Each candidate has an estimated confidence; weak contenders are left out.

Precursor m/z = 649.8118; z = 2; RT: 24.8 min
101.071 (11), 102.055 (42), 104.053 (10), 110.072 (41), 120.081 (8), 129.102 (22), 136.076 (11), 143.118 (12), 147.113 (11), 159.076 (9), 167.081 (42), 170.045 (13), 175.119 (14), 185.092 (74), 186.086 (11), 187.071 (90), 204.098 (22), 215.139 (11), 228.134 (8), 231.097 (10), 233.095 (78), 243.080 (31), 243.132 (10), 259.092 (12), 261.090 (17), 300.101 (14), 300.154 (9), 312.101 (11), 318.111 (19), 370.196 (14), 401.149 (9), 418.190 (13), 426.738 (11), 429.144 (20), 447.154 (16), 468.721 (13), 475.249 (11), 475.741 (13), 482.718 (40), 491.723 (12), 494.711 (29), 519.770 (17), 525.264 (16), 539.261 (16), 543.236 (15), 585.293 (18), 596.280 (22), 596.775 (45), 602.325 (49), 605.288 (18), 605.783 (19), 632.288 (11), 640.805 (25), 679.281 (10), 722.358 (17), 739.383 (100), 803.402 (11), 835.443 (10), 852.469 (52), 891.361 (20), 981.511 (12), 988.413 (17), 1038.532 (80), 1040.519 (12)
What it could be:
  EMGEIHRELNA [confident]
Mods: none
Molecular formula: C53H87N17O19S
Calculated monoisotopic mass: 1297.6085 Da
Share of listed intensity explained: 68%
Bonds covered: 9 of 10
Neutral mass: 1297.609 Da
Peak assignments:
- 739.383: y6
- 187.071: y2-NH3
- 1038.532: y9
- 233.095: a2
- 852.469: y7
- 602.325: y5
- 596.775: b10-NH3^2
- 102.055: a1
- 110.072: Imm-H
- 482.718: b8-H2O^2
- 243.080: b2-H2O
- 640.805: precursor-H2O^2
- 596.280: b10-H2O^2
- 204.098: y2
- 429.144: b4-H2O
- 318.111: b3
- 585.293: y10^2
- 605.288: b10^2
- 722.358: y6-NH3
- 261.090: b2
- 519.770: y9^2
- 447.154: b4
- 539.261: b9-H2O^2
- 370.196: y6^2
- 300.101: b3-H2O
- 491.723: b8^2
- 981.511: y8
- 186.086: y2-H2O
- 426.738: y7^2
- 215.139: internal-EI-CO
- 243.132: internal-EI
- 835.443: y7-NH3
- 679.281: b6-H2O
- 104.053: Imm-M
- 300.154: y3-NH3
- 228.134: internal-LN

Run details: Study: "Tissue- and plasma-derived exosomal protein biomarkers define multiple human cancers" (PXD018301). Organisms in this study: Homo sapiens and Mus musculus. The study profiles the proteome of exosomes and exomeres from cancer cell lines, tissue explants, plasma and other bodily fluids to find pan-exosome markers and cancer-specific exosomal protein biomarkers. Conditions of this sample: strain: 4T1 (breast cancer cell line); material: exosomes from cell culture supernatant; extract: sequential ultracentrifugation, tryptic digest. Protease: trypsin. How were the ions fragmented? By HCD.